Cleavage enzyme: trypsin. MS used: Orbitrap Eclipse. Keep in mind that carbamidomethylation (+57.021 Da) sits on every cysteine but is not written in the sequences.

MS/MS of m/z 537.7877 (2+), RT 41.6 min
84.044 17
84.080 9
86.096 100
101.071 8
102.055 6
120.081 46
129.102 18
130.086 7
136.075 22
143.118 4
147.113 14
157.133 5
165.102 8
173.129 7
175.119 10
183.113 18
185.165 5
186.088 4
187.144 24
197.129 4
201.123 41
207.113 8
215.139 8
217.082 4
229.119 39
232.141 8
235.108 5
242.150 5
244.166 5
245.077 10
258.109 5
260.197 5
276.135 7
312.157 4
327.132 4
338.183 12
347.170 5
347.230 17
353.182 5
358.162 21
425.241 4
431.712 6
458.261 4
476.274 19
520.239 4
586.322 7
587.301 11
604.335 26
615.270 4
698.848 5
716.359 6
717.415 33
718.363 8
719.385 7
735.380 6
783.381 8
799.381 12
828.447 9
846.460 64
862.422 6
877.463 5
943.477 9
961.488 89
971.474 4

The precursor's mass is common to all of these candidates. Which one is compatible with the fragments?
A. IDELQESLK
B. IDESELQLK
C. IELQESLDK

A, sequence IDELQESLK. Matched b and y ions stand at 10 for A, 7 for B and 2 for C.

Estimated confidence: confident, 99%
Assignments: E-H2O immonium 84.04, K-NH3 immonium 84.08, L/I immonium 86.10, Q immonium 101.07, E immonium 102.06, y(1)-H2O 129.10, y(1)-NH3 130.09, y(1) 147.11, a(2) 201.12, int. ES 217.08, b(2) 229.12, int. LQ 242.15, int. DE 245.08, int. QE 258.11, y(2) 260.20, y(3) 347.23, b(3) 358.16, y(4)-H2O 458.26, y(4) 476.27, y(5)-H2O 586.32, y(5)-NH3 587.30, y(5) 604.34, y(6) 717.42, y(7)-H2O 828.45, y(7) 846.46, y(8)-H2O 943.48, y(8) 961.49